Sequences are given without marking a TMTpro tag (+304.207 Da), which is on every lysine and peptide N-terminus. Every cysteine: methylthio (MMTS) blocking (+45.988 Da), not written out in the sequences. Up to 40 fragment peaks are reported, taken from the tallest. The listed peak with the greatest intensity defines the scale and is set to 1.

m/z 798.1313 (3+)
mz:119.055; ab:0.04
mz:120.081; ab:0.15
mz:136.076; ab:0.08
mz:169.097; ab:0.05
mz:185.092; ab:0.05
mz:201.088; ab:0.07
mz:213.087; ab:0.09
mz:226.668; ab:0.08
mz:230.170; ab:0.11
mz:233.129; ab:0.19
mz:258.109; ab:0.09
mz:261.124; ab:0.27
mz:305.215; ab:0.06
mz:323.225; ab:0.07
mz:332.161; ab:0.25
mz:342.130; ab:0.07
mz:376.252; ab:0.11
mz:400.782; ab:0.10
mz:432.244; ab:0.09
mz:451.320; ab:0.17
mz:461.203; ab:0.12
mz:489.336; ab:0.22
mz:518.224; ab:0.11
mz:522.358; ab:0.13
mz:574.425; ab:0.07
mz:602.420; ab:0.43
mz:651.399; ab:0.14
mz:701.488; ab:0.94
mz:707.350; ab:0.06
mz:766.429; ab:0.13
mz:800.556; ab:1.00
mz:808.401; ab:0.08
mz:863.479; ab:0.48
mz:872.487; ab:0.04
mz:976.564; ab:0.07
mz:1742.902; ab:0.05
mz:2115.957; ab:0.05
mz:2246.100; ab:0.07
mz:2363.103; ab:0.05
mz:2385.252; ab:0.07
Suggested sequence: ALIVVPYAEGVIPDEAK
P(correct): 0.99
Lower-ranked matches: none in contention
Monoisotopic mass: 2391.3910 Da; Error: -7.9 ppm; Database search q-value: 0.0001; Protein: Serine/arginine-rich splicing factor 11 (SRSF11, Q05519); Residues: 104-120; Protein's organism: Homo sapiens; Observed mass: 2391.372 Da; Order taken from the database: P6-V11
Peaks accounted for:
ion	m/z
imm Y	136.076
int(PD-CO)	185.092
int(AE)	201.088
int(PD)	213.087
int(PY-CO)	233.129
int(AEG)	258.109
int(PY)	261.124
cleaved tag	305.215
int(PYA)	332.161
int(PDE)	342.130
b1	376.252
y5²⁺	432.244
y1	451.320
int(PYAE)	461.203
b2	489.336
int(PYAEG)	518.224
y2	522.358
a3	574.425
b3	602.420
y3	651.399
b4	701.488
y4	766.429
b5	800.556
y5	863.479
y6	976.564

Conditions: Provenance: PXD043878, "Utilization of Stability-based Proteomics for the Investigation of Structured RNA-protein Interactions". The sample analysed here came from Homo sapiens. LNCaP nuclear lysates treated with RNA ligands; SPROX, TPP or triple helix pulldown; iFASP digestion, TMT 16-plex labelling, offline C18 cleanup; LC-MS/MS on Orbitrap Exploris 480. Sample details: strain: LNCaP; material: nuclear lysate. Proteins were subjected to digestion with trypsin. Instrument = Orbitrap Exploris 480; fragmentation = HCD.